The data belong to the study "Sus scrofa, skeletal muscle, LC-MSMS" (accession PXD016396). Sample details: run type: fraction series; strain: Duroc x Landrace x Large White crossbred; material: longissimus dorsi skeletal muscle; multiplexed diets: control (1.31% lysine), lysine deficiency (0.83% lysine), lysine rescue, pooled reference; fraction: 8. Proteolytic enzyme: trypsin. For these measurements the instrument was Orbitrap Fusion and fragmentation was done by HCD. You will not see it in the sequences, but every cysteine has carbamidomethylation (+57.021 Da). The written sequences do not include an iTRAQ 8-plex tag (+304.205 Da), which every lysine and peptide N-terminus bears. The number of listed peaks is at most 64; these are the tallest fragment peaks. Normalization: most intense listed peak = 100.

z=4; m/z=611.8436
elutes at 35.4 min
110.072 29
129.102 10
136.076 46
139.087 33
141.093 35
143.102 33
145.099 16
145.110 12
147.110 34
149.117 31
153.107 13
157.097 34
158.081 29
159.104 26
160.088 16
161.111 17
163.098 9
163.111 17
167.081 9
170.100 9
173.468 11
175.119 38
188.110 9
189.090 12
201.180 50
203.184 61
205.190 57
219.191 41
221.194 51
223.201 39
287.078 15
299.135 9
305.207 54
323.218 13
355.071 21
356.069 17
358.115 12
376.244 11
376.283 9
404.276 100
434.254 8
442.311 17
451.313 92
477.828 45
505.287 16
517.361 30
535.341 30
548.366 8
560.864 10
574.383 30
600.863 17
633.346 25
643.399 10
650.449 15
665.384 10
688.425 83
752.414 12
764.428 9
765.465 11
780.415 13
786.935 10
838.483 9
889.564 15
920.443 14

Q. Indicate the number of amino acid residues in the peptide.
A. A total of 14 residues.

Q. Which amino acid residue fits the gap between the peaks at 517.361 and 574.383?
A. Gap: 57.022 | Match: glycine (G) | Residue mass: 57.021

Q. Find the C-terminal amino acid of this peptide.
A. Lysine [K].

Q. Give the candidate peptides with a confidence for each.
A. VLGNPSNEEMN(+0.98)AKK [very high]

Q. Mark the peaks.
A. 404.276 -> b1, 451.313 -> y1, 688.425 -> b4, 477.828 -> y3^2, 517.361 -> b2, 574.383 -> b3, 535.341 -> y4^2, 442.311 -> y2^2, 600.863 -> y5^2, 786.935 -> y8^2, 665.384 -> y6^2, 376.283 -> a1, 299.135 -> internal NPS